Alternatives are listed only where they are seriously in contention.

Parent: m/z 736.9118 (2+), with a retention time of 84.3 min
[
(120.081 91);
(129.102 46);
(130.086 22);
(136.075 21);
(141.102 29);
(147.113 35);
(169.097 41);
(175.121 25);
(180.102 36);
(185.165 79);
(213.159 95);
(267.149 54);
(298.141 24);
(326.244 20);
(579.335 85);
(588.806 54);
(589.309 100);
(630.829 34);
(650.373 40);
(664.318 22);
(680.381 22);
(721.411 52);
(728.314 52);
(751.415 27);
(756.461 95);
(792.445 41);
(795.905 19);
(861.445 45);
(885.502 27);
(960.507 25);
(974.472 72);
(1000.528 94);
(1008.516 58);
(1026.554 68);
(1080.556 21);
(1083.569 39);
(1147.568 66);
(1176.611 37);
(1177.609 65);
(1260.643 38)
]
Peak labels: y8+ at 756.461, b2+ at 213.159, y10+ at 1000.528, a2+ at 185.165, y11+ at 1147.568, y1-H2O+ at 129.102, y11-CH4SO+ at 1083.569, y12+ at 1260.643, y1+ at 147.113, y12++ at 630.829, y9+ at 885.502, y1-NH3+ at 130.086, b3+ at 326.244
Proposed peptides:
  VIIM[Oxidation]DEPTAALGVK (90%)
Mods: oxidation on M4
Chemical formula: C65H113N15O21S
Monoisotopic mass: 1471.7956 Da
Error: +9.1 ppm
Share of listed intensity explained: 36%
Observed mass: 1471.809 Da

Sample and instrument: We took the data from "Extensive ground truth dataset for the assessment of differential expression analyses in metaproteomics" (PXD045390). For digestion, trypsin was used. MS instrument: Orbitrap Exploris 480 | fragmentation: HCD.